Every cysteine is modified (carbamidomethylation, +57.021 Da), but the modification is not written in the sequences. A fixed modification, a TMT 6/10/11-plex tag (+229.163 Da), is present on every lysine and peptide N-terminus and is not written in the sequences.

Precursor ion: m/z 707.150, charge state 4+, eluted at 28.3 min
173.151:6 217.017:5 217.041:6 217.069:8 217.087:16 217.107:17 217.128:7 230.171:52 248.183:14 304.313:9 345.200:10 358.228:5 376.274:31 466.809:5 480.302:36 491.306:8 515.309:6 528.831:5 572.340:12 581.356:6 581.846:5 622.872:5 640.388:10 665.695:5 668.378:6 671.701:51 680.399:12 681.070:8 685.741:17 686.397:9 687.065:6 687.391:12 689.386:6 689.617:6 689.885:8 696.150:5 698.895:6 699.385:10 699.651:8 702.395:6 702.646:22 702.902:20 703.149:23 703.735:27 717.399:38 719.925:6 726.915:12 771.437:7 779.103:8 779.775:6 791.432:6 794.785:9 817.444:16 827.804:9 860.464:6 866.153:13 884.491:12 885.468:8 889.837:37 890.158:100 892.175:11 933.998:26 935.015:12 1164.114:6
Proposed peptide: DVASKPSTEGSFSKPEDK
Assignment confidence: very strong
Mods: only the fixed ones
Matched intensity: 48%
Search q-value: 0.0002
Residues the ladder does not order: S4-K5, G10-F12, S13-K14, P15-E16
Matched peaks: 230.171 [cleaved tag], 345.200 [b1], 376.274 [y1], 480.302 [b5++], 491.306 [y2], 515.309 [b3], 528.831 [b6++], 572.340 [b7++], 581.356 [y6++], 622.872 [b8++], 687.391 [b9++], 689.386 [y8-H2O++], 689.885 [y8-NH3++], 699.385 [y4-H2O], 702.646 [prec-H2O++++], 702.902 [prec-NH3++++], 703.149 [prec-NH3++++ isotope], 703.735 [b14+++], 717.399 [y4], 726.915 [y9++], 779.103 [b16+++], 791.432 [y10++], 794.785 [y16+++], 817.444 [b17+++], 827.804 [y17+++], 885.468 [y12++], 933.998 [y13++]

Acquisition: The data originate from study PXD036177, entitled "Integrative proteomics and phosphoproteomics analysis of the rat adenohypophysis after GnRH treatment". Source species: Rattus norvegicus. Recorded for this sample: material: adenohypophysis; multiplexed conditions: negative control and GnRH (gonadorelin) treated. Proteins were digested with trypsin. Precursors were fragmented using HCD; instrument: Q Exactive HF.